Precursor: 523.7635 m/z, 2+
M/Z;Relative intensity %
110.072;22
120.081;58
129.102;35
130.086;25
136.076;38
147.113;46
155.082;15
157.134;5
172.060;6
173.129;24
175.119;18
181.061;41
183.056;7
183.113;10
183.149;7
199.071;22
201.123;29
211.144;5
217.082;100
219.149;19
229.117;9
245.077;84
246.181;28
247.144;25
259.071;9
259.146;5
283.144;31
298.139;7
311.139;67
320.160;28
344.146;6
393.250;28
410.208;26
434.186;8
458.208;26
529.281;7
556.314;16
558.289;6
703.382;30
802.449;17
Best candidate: DEVFYFVK
Match probability: 99%
Modifications: none
Molecular formula: C52H71N9O14
Intensity explained: 75%
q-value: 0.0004
Measured neutral mass: 1045.512 Da
Residues the ladder does not order: D1-E2
Interpreted peaks: 147.113 is y1 | 246.181 is y2 | 393.250 is y3 | 556.314 is y4 | 703.382 is y5 | 802.449 is y6 | 245.077 is b2 | 344.146 is b3 | 129.102 is y1-H2O | 130.086 is y1-NH3 | 217.082 is a2 | 201.123 is internal EV-CO | 219.149 is internal VF-CO | 229.117 is internal EV | 247.144 is internal VF | 283.144 is internal FY-CO | 311.139 is internal FY | 410.208 is internal VFY | 458.208 is internal FYF | 120.081 is imm F | 136.076 is imm Y

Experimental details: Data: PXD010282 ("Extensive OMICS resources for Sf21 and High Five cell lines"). Species in the dataset: Spodoptera frugiperda and Trichoplusia ni. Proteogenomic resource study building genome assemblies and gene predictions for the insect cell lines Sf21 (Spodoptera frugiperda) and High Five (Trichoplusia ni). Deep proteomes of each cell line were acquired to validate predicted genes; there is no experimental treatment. Recorded for this sample: strain: Sf21; material: cells; extract: tryptic peptides, high pH reversed-phase prefractionated; method: MaxQuant Andromeda peak list, HCD FTMS. Proteins were digested with trypsin. Processing: isotope clusters collapsed and converted to charge 1; other peaks left as measured.